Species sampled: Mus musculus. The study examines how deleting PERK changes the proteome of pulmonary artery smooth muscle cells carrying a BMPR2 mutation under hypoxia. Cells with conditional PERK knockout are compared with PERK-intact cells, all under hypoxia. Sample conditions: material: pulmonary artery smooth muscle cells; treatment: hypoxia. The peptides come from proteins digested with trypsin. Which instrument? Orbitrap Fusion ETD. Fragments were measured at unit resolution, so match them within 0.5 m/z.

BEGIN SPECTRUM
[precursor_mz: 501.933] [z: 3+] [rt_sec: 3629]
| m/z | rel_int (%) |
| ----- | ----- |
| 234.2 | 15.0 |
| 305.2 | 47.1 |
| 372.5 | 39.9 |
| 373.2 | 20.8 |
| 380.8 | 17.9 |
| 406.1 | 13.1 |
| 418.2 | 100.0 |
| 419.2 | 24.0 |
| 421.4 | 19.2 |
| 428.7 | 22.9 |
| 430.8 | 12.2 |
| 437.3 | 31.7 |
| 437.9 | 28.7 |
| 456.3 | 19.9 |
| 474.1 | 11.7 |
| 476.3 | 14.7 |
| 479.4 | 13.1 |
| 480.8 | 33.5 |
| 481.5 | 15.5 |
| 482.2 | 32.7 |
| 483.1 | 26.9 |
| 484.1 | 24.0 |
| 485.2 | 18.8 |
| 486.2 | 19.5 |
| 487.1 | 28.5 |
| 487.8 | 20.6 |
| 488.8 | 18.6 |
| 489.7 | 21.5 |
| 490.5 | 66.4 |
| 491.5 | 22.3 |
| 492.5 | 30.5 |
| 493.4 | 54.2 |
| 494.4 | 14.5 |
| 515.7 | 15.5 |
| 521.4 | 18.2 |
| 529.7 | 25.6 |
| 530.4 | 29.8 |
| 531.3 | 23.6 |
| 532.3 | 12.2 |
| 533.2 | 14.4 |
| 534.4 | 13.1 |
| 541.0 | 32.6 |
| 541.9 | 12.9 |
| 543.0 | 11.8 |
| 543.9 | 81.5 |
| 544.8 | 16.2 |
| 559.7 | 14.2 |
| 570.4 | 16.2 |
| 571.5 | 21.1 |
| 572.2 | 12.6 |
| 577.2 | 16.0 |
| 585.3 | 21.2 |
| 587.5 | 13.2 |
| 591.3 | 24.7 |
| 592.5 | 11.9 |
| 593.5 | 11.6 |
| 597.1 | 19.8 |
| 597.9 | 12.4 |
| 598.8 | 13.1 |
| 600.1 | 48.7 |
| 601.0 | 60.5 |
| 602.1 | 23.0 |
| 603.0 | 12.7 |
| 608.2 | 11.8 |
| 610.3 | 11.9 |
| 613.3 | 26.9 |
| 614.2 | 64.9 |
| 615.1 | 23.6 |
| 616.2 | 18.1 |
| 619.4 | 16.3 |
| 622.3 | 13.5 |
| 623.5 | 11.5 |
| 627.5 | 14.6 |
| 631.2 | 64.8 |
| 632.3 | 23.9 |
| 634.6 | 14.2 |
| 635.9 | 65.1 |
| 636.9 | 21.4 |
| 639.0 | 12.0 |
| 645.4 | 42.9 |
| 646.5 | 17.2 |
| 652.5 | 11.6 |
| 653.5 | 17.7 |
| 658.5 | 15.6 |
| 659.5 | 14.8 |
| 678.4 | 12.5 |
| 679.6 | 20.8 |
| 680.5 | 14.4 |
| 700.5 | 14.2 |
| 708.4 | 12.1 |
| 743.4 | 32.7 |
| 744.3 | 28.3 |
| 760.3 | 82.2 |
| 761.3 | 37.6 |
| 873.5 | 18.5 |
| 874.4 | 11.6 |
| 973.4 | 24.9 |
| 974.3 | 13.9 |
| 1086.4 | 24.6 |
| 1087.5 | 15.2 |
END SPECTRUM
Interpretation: IGNTGGMLDNILASK
Estimated probability: 0.99
Also possible: none close
Mods: none
Calculated mass: 1502.7763 Da
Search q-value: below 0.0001
Species: Mus musculus
Neutral mass: 1502.777 Da
Ion assignments:
234.2: y2
305.2: y3
372.5: b8++
380.8: y7++
418.2: y4
419.2: y4 M+1
437.3: y8++
482.2: b6-H2O
543.9: b11++
559.7: y11++
600.1: b12++
610.3: y12++
613.3: b7-H2O
631.2: b7
632.3: b7 M+1
635.9: b13++
645.4: y6
646.5: y6 M+1
679.6: b14++
760.3: y7
761.3: y7 M+1
873.5: y8
874.4: y8 M+1
973.4: b10
974.3: b10 M+1
1086.4: b11
1087.5: b11 M+1